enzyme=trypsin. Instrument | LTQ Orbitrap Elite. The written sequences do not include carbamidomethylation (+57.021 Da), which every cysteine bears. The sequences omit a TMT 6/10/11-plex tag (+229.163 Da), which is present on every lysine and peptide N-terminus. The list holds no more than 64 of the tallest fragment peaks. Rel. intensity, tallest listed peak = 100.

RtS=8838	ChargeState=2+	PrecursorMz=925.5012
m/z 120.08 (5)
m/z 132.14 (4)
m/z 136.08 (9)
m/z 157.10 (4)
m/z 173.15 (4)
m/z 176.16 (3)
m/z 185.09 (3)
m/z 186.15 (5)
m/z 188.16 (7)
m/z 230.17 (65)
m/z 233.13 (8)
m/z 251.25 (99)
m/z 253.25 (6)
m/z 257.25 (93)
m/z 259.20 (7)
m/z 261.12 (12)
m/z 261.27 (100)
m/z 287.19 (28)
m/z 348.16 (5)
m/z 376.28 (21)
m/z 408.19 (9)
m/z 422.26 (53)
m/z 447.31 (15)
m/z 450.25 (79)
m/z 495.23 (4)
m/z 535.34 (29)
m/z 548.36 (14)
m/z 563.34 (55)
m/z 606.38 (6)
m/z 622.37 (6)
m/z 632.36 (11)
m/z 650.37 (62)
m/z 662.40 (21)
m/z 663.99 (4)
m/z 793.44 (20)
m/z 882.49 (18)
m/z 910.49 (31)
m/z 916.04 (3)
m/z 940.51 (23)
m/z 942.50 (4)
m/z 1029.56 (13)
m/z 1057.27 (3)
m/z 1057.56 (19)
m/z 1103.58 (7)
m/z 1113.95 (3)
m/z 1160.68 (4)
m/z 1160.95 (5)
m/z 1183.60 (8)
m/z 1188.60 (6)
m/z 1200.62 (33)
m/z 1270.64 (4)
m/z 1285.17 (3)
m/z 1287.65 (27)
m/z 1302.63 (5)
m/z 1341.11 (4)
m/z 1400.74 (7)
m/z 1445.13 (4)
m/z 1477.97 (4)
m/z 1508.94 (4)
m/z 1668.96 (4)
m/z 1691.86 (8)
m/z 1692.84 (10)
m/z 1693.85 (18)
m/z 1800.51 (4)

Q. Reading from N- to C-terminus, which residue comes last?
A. Lysine, written K.

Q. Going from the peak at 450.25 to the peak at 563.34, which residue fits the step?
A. Between the peaks lies a gap of 113.09, matching leucine or isoleucine (L/I), for which the residue mass is 113.08.

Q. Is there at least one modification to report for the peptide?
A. No.

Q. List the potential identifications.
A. GYISPYFMNTAK
Chance of being right: 99%

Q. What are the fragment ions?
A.
450.25	b2+
230.17	tag ion
650.37	b4+
563.34	b3+
422.26	a2+
1200.62	y8+
910.49	b6+
535.34	a3+
287.19	b1+
1287.65	y9+
940.51	y6+
376.28	y1+
662.40	y4+
793.44	y5+
1057.56	b7+
882.49	a6+
447.31	y2+
548.36	y3+
1029.56	a7+
261.12	int PY
632.36	b4-H2O+
408.19	int PYF
136.08	Imm-Y
233.13	int PY-CO
1183.60	y8-NH3+
259.20	a1+
1103.58	y7+
1400.74	y10+
622.37	a4+
1188.60	b8+
348.16	int SPY
1302.63	b9+
120.08	Imm-F
1270.64	y9-NH3+
157.10	int SP-CO
495.23	int SPYF
185.09	int SP

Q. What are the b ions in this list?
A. b1, b2, b3, b4, b6, b7, b8 and b9.